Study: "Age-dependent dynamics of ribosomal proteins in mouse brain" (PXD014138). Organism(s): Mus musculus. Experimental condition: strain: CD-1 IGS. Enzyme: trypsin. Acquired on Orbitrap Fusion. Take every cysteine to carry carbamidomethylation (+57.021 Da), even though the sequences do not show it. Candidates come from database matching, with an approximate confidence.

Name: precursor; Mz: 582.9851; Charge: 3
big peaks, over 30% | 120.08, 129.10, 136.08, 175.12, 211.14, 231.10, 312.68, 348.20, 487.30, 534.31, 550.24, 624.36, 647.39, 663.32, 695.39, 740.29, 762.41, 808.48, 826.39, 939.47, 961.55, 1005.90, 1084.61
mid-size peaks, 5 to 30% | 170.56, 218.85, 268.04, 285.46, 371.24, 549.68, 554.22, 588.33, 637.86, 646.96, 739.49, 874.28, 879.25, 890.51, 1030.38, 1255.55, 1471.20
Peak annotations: y(1) +R at 175.12, y(4) +QLA at 487.30, y(5) +H at 624.36, y(5)²⁺ at 312.68, y(6) +A at 695.39, y(6)²⁺ at 348.20, y(7) +L at 808.48, y(9) +YI at 1084.61, b(5) at 550.24, b(6) +I at 663.32, b(7) +Y at 826.39, b(8) +I at 939.47, y(9)-NH3²⁺ at 534.31, imm. Y at 136.08
Rank 1: [+27.9949]-NVGHNIYILAHQLAR
Certainty: more likely than not
Alternatives: nothing close
Neutral mass: 1745.933 Da